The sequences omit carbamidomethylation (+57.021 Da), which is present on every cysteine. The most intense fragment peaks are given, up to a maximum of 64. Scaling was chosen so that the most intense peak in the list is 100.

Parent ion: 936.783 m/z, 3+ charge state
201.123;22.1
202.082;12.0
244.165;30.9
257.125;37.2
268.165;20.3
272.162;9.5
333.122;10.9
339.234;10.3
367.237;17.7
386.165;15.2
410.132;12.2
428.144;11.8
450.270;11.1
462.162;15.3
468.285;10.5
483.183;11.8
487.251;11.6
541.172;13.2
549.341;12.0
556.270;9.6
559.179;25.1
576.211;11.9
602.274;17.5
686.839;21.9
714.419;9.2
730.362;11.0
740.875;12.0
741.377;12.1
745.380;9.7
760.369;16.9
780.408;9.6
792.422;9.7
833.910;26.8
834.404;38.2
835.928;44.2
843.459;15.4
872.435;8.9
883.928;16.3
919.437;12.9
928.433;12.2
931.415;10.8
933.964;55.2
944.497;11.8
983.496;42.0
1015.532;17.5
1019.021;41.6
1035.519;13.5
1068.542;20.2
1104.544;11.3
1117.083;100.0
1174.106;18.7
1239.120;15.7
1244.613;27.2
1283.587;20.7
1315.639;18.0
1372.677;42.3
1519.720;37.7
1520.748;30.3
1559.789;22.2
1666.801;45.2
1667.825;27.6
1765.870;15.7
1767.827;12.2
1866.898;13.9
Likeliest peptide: GSGMENPVAVTVFFGANDATLKDENPK 99%
Molecular formula: C122H190N32O42S
Matched intensity: 60%
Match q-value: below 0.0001
Observed mass: 2807.327 Da
Residues the ladder does not order: G1-G3, N17-D18, E24-N25, P26-K27
Labelled peaks:
- int VT, 201.123
- b3, 202.082
- y2, 244.165
- int PVA, 268.165
- int AVT, 272.162
- b4, 333.122
- b5, 462.162
- int PVAVT, 468.285
- y4, 487.251
- b6-NH3, 559.179
- b6, 576.211
- y5, 602.274
- y13++, 686.839
- y6, 730.362
- y14++, 760.369
- y15++, 833.910
- y7, 843.459
- y17++, 933.964
- y8, 944.497
- y18++, 983.496
- y9, 1015.532
- y19++, 1019.021
- y20++, 1068.542
- y21++, 1117.083
- y22++, 1174.106
- y11, 1244.613
- y12, 1315.639
- y13, 1372.677
- y14, 1519.720
- y15, 1666.801
- y16, 1765.870
- y17, 1866.898

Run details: Derived from Cricetulus griseus. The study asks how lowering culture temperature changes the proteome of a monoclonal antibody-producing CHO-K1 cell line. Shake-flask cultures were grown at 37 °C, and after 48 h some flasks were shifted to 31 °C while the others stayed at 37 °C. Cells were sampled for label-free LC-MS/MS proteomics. Recorded for this sample: strain: CHO-K1 (monoclonal antibody producing); material: cells; medium: SFM-II; treatment: temperature shift to 31 °C. Cleaved with trypsin. Fragmentation was carried out by HCD, with Orbitrap Eclipse as the instrument.